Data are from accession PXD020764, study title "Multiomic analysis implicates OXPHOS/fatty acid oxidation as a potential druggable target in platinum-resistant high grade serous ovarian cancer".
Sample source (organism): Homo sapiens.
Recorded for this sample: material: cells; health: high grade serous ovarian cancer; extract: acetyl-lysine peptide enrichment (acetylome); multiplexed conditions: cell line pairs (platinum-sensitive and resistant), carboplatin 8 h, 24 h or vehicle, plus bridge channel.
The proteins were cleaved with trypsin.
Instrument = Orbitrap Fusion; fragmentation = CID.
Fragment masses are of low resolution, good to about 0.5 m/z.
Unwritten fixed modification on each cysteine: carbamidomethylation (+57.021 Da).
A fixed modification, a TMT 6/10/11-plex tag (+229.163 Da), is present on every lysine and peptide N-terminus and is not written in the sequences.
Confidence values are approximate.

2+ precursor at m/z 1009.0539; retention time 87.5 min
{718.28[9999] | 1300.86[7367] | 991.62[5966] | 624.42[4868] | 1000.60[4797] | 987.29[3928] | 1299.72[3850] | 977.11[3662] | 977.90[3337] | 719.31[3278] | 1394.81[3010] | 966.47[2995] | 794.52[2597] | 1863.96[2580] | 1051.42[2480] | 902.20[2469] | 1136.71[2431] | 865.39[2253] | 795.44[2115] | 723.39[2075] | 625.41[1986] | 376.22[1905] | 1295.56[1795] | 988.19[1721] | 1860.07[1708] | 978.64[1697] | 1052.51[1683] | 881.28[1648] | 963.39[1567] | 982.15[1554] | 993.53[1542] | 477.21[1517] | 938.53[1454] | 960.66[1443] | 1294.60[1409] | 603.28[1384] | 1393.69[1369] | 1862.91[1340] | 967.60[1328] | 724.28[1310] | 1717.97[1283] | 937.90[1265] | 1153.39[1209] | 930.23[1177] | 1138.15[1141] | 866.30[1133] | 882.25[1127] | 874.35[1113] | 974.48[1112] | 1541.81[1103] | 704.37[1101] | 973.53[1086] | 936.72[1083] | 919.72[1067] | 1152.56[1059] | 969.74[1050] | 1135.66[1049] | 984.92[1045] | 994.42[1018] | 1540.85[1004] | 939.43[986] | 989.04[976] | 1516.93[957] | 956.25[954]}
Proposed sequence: ANSTDYGLTAAVFTK
Confidence: confident
Also possible: -
Modifications: only the fixed ones; Molecular formula: C85[13C]8H147N19[15N]2O28; Share of listed intensity explained: 44%; Bonds covered: 11 of 14; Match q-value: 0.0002
Peak annotations: 376.22 y1, 477.21 y2, 603.28 b4, 624.42 y3, 625.41 y3 M+1, 718.28 b5, 719.31 b5 M+1, 723.39 y4, 794.52 y5, 865.39 y6, 866.30 y6 M+1, 881.28 b6, 882.25 b6 M+1, 938.53 b7, 939.43 b7 M+1, 966.47 y7, 967.60 y7 M+1, 1051.42 b8, 1052.51 b8 M+1, 1136.71 y9, 1152.56 b9, 1294.60 b11, 1299.72 y10, 1393.69 b12, 1540.85 b13, 1541.81 b13 M+1